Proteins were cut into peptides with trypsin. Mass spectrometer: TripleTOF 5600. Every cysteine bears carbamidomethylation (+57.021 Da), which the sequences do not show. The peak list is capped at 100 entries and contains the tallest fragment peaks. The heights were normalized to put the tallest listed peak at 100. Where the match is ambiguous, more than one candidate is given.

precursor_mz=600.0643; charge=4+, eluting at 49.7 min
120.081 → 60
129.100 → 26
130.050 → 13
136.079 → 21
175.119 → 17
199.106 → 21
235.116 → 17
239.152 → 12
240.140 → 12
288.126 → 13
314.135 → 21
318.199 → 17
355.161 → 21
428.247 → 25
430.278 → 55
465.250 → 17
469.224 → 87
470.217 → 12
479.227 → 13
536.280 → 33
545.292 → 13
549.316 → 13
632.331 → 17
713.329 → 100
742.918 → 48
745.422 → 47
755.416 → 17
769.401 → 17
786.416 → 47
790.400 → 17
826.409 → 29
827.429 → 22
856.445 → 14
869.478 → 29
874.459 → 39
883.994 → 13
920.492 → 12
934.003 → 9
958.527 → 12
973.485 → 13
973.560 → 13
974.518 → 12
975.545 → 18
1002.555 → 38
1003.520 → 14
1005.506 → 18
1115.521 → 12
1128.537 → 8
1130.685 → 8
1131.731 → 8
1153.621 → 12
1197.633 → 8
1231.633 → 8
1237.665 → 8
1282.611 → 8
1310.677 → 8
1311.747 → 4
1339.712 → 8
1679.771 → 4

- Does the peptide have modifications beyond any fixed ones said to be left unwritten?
  No reportable modification.

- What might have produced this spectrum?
  PHAYPFLSPEQKKELSDIAAR - 90%

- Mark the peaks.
  175.119 = y1 +R; 430.278 = y4 +IAA; 632.331 = y6 +SD; 745.422 = y7 +L; 874.459 = y8 +E; 1002.555 = y9 +K; 742.918 = y13++; 786.416 = y14++ +S; 235.116 = b2 +PH; 469.224 = b4 +AY; 713.329 = b6 +PF; 826.409 = b7 +L; 856.445 = y8-H2O; 314.135 = internal SPE; 355.161 = internal PEQ; 479.227 = internal AYPF; 120.081 = immonium F

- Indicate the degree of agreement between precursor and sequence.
  Error in ppm: -8.6 (calculated m/z 600.0695).

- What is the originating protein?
  Fructose-bisphosphate aldolase (LOC109097019, A0A8C1XI54), residues 69 to 89 (shared; other genes: 2).

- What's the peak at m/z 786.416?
  m/z 786.416, ion y14++, the last 14 residues (SPEQKKELSDIAAR), charge 2+.